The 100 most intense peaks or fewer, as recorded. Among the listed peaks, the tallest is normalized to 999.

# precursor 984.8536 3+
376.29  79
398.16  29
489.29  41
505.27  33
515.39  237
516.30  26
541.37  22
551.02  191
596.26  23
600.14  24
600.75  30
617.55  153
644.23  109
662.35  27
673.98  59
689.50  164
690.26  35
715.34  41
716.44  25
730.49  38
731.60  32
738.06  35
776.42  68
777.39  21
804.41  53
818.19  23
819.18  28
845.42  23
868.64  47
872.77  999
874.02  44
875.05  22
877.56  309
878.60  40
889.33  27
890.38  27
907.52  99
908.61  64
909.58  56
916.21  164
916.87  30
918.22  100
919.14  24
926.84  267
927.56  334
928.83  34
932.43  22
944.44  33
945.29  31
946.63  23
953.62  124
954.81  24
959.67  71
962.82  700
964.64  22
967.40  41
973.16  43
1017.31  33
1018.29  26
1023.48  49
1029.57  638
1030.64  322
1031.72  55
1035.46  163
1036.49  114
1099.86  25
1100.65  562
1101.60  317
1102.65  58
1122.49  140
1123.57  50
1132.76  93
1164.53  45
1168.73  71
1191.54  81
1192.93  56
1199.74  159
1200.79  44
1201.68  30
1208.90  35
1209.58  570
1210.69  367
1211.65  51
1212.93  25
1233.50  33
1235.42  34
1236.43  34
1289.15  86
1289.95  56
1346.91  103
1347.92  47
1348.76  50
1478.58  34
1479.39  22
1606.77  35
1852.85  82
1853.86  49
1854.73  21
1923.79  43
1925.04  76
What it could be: {"[TMT6plex]-FQALSMQSSPN[Deamidated]GQFVAPSDIQLK[TMT6plex]": "90%"}
Formula: C126[13C]8H212N30[15N]2O40S | Monoisotopic mass: 2951.5468 Da | Backbone bonds with an ion: 18 of 22 | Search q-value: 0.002 | Precursor neutral mass: 2951.539 Da | Stretches of unproven order: F1-Q2, A3-L4, P10-G12
Peak labels: 376.29 (y1), 489.29 (y2), 617.55 (y3), 730.49 (y4), 845.42 (y5), 932.43 (y6), 1029.57 (y7), 515.39 (y7^2), 1100.65 (y8), 551.02 (y8^2), 1199.74 (y9), 1346.91 (y10), 738.06 (y11^2), 872.77 (y14^2), 916.21 (y15^2), 959.67 (y16^2), 1023.48 (y17^2), 1132.76 (y19^2), 505.27 (b2), 689.50 (b4), 776.42 (b5), 907.52 (b6), 1035.46 (b7), 1122.49 (b8), 1209.58 (b9), 1478.58 (b12), 1606.77 (b13), 877.56 (b14^2), 1852.85 (b15), 926.84 (b15^2), 962.82 (b16^2), 1168.73 (b20^2), 1191.54 (b9-18), 918.22 (b15-18^2), 953.62 (b16-18^2), 1289.15 (b22^2 or y22^2), 777.39 (b5 M+1), 908.61 (b6 M+1), 1030.64 (y7 M+1), 1036.49 (b7 M+1), 1101.60 (y8 M+1), 1123.57 (b8 M+1), 1200.79 (y9 M+1), 1210.69 (b9 M+1), 1347.92 (y10 M+1), 1479.39 (b12 M+1), 1853.86 (b15 M+1)

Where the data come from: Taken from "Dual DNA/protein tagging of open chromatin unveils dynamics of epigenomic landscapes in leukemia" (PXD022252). This sample is of Homo sapiens origin. The sample: material: nuclear lysate; extract: streptavidin enrichment of biotin-tagged chromatin proteins. The proteins had been digested by trypsin. Fragmentation by CID; spectra measured on LTQ Orbitrap. Fragments were measured at unit resolution, so match them within 0.5 m/z.